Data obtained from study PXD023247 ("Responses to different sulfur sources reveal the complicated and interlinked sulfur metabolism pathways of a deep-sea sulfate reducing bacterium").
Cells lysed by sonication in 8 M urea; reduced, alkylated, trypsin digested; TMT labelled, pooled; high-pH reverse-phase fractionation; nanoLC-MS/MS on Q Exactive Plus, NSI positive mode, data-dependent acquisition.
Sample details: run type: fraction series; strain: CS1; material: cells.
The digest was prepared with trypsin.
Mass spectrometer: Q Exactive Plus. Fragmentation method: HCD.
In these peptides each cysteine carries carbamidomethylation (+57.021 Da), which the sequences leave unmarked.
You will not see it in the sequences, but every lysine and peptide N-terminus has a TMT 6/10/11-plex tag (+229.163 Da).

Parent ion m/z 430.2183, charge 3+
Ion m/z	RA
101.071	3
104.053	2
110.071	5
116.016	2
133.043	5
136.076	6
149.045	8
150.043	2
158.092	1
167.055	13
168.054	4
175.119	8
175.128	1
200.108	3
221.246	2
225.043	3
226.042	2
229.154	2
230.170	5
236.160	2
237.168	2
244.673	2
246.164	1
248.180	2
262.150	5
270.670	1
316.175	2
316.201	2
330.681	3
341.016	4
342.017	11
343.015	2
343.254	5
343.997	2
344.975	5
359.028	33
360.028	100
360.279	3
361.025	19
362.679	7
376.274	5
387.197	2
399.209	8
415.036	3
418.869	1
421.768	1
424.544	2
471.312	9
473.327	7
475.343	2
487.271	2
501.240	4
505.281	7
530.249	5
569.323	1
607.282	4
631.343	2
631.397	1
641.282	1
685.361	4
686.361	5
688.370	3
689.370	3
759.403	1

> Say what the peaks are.
101.071 -> imm. Q; 104.053 -> imm. M; 110.071 -> imm. H; 133.043 -> imm. C(cam); 158.092 -> y1-17; 175.119 -> y1; 200.108 -> y3^2+; 230.170 -> cleaved tag; 262.150 -> y2; 343.254 -> b1; 399.209 -> y3; 424.544 -> parent-17^3+; 471.312 -> b2; 530.249 -> y4; 631.343 -> b3; 641.282 -> y5-17; 759.403 -> b4

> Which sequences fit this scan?
LQCQMHSR
ID confidence: fairly high, 90%

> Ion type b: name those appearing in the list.
b1, b2, b3 and b4.